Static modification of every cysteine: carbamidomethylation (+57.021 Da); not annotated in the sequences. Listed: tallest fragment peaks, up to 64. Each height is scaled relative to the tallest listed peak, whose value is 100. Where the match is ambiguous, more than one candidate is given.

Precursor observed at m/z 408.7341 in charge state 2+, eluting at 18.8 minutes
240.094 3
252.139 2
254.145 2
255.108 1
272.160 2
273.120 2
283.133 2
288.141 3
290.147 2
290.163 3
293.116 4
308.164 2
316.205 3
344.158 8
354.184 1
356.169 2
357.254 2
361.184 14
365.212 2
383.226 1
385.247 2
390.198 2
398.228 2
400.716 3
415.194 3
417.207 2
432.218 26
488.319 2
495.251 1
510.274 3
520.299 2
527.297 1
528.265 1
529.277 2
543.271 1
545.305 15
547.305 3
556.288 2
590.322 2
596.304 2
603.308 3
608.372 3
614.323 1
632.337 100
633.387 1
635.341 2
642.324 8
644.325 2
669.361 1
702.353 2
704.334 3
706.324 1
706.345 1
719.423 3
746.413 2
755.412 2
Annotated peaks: 272.16 is b3; 273.12 is y2-NH3; 290.15 is y2; 344.16 is y3-NH3; 361.18 is y3; 385.25 is b4; 415.19 is y4-NH3; 432.22 is y4; 527.30 is y5-H2O; 545.31 is y5; 614.32 is y6-H2O; 632.34 is y6
Likeliest peptide: AISLAADR (99%)
Modified residues: none
Elemental formula: C34H61N11O12
Calculated mass: 815.4501 Da
Precursor mass error: +4.3 ppm
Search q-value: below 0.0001
From protein: Oligopeptide ABC transporter, periplasmic oligopeptide-binding protein (BruAb2_0685, Q577U2)
Protein positions: 301-308
Order not shown by the fragments: A1-I2, D7-R8

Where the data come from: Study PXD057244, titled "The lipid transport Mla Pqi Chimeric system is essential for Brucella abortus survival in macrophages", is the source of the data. Species sampled: Brucella abortus. Sample conditions: material: cell lysate; extract: Strep-tag affinity pull-down of MpcA (MagStrep XT beads). Protein digestion was performed with trypsin. Instrument used: timsTOF Pro.